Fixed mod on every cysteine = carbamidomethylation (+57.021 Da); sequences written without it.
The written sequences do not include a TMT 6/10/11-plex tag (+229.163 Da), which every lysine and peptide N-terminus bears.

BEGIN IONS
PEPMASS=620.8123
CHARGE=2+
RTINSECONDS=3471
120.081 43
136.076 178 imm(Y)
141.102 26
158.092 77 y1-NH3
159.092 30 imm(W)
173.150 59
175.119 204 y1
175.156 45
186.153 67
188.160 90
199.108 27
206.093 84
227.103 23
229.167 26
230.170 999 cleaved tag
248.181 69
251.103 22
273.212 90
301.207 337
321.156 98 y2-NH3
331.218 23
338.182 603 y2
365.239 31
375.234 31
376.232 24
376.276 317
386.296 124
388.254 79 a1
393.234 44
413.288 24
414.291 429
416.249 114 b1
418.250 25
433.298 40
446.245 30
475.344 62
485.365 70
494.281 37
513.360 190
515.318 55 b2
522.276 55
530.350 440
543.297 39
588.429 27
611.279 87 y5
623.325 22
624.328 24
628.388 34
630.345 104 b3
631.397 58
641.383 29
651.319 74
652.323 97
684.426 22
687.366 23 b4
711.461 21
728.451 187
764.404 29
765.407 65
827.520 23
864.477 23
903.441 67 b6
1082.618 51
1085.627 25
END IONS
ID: WVDGTDYR, firm
Mods: only the fixed ones
Molecular formula: C53[13C]4H82N13[15N]O17
Error: +1.1 ppm
Intensity explained: 41%
Bonds covered: 6 of 7
Measured neutral mass: 1239.610 Da
Probable co-eluting peptide: ALVPTPGK [z=2] - y1 = 376.28 | b2 = 414.29 | y2 = 433.30 | b3 = 513.36 | y3 = 530.35 | y4 = 631.40 | b5 = 711.46 | y5 = 728.45 | y6 = 827.52

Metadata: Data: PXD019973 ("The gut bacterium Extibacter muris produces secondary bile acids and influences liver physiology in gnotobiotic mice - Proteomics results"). The sample is from Mus musculus. Sample details: material: liver. enzyme=trypsin. Instrument used: Q Exactive HF.